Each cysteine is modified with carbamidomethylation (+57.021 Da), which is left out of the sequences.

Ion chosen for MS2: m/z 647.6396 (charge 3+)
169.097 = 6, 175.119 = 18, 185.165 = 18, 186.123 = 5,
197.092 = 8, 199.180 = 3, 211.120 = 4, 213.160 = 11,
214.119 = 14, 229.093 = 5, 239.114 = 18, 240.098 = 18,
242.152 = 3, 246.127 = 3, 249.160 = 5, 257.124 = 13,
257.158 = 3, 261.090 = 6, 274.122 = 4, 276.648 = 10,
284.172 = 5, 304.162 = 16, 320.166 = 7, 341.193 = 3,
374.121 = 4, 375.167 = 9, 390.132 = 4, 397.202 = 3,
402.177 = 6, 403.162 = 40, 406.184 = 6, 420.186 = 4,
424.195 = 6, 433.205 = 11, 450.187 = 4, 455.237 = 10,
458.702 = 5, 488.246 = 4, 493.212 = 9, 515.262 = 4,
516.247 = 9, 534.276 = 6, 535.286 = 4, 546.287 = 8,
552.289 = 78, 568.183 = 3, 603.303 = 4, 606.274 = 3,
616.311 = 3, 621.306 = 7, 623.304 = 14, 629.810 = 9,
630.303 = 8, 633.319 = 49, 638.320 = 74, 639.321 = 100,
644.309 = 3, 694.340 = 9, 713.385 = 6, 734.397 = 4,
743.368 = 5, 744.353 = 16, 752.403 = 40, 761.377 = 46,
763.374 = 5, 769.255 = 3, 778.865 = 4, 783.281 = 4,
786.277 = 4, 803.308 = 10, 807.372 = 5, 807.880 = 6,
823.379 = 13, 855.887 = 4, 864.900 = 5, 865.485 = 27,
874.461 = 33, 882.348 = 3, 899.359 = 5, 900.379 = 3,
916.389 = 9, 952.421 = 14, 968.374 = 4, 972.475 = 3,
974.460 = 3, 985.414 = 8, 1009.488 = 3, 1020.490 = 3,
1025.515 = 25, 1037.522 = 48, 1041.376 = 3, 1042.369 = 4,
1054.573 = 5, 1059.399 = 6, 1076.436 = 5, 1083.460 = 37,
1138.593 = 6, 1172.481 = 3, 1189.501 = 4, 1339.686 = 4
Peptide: VNNGGCSNLCLLSPGGGHK - 99%
Modified residues: only the fixed ones | Elemental formula: C78H129N27O27S2 | Precursor error: -1.2 ppm | Residues the ladder does not order: V1-N2, G5-C6, S7-N8, H18-K19
Peak identities:
mz,ion
284.172,y(2) +HK
341.193,y(3) +G
455.237,y(5) +GG
552.289,y(6) +P
276.648,y(6)²⁺
639.321,y(7) +S
320.166,y(7)²⁺
752.403,y(8) +L
865.485,y(9) +L
1025.515,y(10) +C
1138.593,y(11) +L
1339.686,y(13) +SN
778.865,y(15)²⁺ +GC
807.372,y(16)²⁺ +G
214.119,b(2) +VN
803.308,b(8)
916.389,b(9) +L
1076.436,b(10) +C
1189.501,b(11) +L
621.306,y(7)-H2O
734.397,y(8)-H2O
855.887,y(17)-NH3²⁺
197.092,b(2)-NH3
424.195,b(5)-H2O
786.277,b(8)-NH3
899.359,b(9)-NH3
1059.399,b(10)-NH3
1172.481,b(11)-NH3
186.123,a(2)
229.093,NGG internal
406.184,PGGGH internal
807.880,y(16)²⁺ 13C
Probable co-eluting peptide: QQYLQSIEER [z=2] - y(1) 175.119, b(2) 257.124, y(2) 304.162, b(3) 420.186, y(3) 433.205, y(4) 546.287, y(5) 633.319, y(6) 761.377, y(7) 874.461, y(8) 1037.522

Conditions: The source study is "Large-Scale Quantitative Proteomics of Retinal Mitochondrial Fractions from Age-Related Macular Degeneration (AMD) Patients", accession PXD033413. Source organism: Homo sapiens. Sample conditions: material: retinal pigment epithelium, organelle-enriched fraction; clinical group: early AMD (Minnesota Grading System stage 2). Enzyme: trypsin. Which instrument? Orbitrap Fusion Lumos.